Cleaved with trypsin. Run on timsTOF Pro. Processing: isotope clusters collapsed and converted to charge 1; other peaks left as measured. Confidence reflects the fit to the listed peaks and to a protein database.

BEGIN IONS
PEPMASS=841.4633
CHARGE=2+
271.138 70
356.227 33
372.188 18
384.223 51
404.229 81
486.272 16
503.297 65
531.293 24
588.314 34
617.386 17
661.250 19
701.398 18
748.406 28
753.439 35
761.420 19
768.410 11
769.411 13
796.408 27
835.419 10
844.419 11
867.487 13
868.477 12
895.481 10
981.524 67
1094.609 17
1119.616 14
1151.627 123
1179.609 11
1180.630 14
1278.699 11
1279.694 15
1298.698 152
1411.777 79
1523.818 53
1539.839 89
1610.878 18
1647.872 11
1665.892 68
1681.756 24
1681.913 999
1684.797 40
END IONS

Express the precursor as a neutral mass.
By the relation M = (m/z − 1.00728) × 2, M is 1680.912 Da.

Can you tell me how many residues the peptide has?
Length: 15 residues.

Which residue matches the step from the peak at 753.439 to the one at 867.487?
Delta = 114.048; match: asparagine (N) (residue mass 114.043).

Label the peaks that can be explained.
1681.913 [p]; 1298.698 [y11]; 1151.627 [y10]; 1539.839 [y13]; 404.229 [y3]; 1411.777 [y12]; 271.138 [b3]; 981.524 [y8]; 503.297 [y4]; 384.223 [b4]; 753.439 [y6]; 588.314 [b6]; 356.227 [a4]; 531.293 [b5]; 1610.878 [y14]; 701.398 [b7]; 1094.609 [y9]; 486.272 [y4-NH3]; 1279.694 [b12 13C]; 867.487 [y7]; 1278.699 [b12]; 768.410 [b14++]

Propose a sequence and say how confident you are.
AAQIFGLNNHLVWAK
Confidence: high, 99%

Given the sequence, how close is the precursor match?
That is an error of +1.2 ppm, since the calculated m/z is 841.4623.

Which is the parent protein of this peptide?
Bifunctional phosphoribosylaminoimidazole carboxylase/phosphoribosylaminoimidazole succinocarboxamide synthetase (Paics, Q9DCL9), residues 387 to 401.